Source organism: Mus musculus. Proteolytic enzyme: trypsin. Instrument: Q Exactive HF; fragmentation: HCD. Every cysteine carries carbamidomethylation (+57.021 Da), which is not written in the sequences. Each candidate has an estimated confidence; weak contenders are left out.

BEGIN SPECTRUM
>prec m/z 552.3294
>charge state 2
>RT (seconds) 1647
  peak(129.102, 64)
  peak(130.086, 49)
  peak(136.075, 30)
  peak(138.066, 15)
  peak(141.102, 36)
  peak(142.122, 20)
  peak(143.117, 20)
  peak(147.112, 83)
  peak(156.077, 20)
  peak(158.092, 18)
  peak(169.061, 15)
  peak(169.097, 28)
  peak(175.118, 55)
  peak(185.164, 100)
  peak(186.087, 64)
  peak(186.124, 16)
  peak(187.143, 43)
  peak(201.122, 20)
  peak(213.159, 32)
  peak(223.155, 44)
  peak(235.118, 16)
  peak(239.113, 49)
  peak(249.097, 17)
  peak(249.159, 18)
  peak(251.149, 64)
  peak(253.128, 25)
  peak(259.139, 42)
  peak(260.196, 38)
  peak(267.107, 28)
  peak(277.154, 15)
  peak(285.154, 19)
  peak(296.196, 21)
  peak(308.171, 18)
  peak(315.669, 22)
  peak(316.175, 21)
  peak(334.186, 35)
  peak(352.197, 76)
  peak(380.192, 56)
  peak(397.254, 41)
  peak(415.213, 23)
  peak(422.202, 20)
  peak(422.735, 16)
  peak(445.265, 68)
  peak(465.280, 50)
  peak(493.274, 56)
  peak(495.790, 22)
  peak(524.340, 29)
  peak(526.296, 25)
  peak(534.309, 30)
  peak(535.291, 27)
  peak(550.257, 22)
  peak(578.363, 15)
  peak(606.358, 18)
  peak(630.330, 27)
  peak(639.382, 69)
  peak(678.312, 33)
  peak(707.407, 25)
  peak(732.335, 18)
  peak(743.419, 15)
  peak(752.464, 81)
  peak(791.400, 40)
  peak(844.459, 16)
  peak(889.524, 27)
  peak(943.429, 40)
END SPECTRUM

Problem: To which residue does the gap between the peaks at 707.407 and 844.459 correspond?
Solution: The spacing of 137.052 matches histidine (H), whose residue mass is 137.059.

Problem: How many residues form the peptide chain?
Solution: 9 residues long.

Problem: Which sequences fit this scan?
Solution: LTHLIEHLK
Confidence: almost certain, 99%

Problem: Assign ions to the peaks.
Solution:
129.102 y1-H2O
130.086 y1-NH3
147.112 y1
187.143 a2
260.196 y2
334.186 b3-H2O
352.197 b3
380.192 internal-IEH
397.254 y3
422.735 b7^2
445.265 y7^2
465.280 b4
493.274 internal-HLIE
495.790 y8^2
526.296 y4
578.363 b5
639.382 y5
707.407 b6
752.464 y6
844.459 b7
889.524 y7

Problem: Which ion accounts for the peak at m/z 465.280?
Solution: It is b4 at m/z 465.280: the first 4 residues (LTHL), charge 1+.

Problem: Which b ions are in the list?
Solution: b3, b4, b5, b6 and b7.